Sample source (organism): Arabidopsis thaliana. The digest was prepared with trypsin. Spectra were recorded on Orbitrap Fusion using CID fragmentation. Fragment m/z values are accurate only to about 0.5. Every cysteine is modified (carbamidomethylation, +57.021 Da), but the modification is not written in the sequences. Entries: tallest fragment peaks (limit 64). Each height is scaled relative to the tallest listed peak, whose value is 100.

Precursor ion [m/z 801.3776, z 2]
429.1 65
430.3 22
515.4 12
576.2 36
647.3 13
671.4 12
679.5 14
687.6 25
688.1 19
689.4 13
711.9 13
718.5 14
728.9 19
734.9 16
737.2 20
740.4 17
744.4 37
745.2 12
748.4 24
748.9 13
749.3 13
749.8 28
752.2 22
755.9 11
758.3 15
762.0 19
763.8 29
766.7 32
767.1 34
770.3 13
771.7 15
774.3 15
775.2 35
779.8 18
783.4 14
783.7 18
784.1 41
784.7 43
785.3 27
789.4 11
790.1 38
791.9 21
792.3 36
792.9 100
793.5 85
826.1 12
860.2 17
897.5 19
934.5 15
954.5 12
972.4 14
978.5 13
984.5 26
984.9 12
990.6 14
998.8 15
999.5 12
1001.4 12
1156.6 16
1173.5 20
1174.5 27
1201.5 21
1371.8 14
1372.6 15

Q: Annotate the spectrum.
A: y4 429.1 | y5 576.2 | y6 647.3 | y8 897.5 | b11 1173.5 | b7-NH3 688.1 | b8-H2O 774.3 | b8-NH3 775.2 | y4 iso1 430.3

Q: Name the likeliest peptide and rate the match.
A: SQSVSDTSYAFPQGK
Confidence: firm, 99%

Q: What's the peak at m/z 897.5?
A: At m/z 897.5 the ion is y8, which denotes the last 8 residues (SYAFPQGK), charge 1+.

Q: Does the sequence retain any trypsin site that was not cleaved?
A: The peptide contains none.